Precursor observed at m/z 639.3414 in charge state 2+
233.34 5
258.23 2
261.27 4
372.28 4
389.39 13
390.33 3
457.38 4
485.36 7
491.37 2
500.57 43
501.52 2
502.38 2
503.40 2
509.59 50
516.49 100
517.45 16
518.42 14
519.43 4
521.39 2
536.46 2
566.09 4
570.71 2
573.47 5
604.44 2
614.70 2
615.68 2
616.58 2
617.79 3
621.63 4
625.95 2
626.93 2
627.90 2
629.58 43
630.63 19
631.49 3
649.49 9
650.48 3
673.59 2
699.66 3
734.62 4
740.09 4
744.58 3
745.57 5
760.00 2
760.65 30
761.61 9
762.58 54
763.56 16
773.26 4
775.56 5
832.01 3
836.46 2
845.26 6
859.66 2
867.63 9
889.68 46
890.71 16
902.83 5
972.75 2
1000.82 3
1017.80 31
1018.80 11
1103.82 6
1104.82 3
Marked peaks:
* 516.49 = y4
* 629.58 = y5 +L
* 760.65 = y6 +M
* 889.68 = y7 +E
* 1017.80 = y8 +Q
* 509.59 = y8^2
* 566.09 = y9^2 +I
* 261.27 = b2 +FI
* 389.39 = b3 +Q
* 518.42 = b4 +E
* 649.49 = b5 +M
* 762.58 = b6 +L
* 859.66 = b7 +P
* 972.75 = b8 +L
* 1103.82 = b9 +M
* 372.28 = b3-17
* 744.58 = b6-18
* 745.57 = b6-17
* 233.34 = a2
* 734.62 = a6
* 500.57 = y8-18^2 or b4-18
* 390.33 = b3 iso1
* 517.45 = y4 iso1
* 519.43 = b4 iso1
* 650.48 = b5 iso1
* 761.61 = y6 iso1
* 763.56 = b6 iso1
* 890.71 = y7 iso1
* 1018.80 = y8 iso1
* 1104.82 = b9 iso1
Proposed sequence: FIQEMLPLMR
Est. probability: 99%
Lower-ranked matches: none found
Mods: none
Elemental formula: C58H96N14O14S2
Calculated monoisotopic mass: 1276.6672 Da
Intensity explained: 82%
Bonds covered: 9 of 9
Source protein: Uncharacterized protein (SELMODRAFT_271526, D8SFD9)
Protein positions: 124-133
Taxon: Selaginella moellendorffii
Neutral mass: 1276.668 Da

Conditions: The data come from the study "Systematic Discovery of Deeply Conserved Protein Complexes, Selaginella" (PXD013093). Organism: Selaginella moellendorffii. Conditions of this sample: run type: fraction series; material: green tissue; extract: native protein extract, size exclusion chromatography; fraction: SEC fraction 26. Protease: trypsin. For these measurements the instrument was Orbitrap Fusion Lumos. Fragment m/z values are accurate only to about 0.5.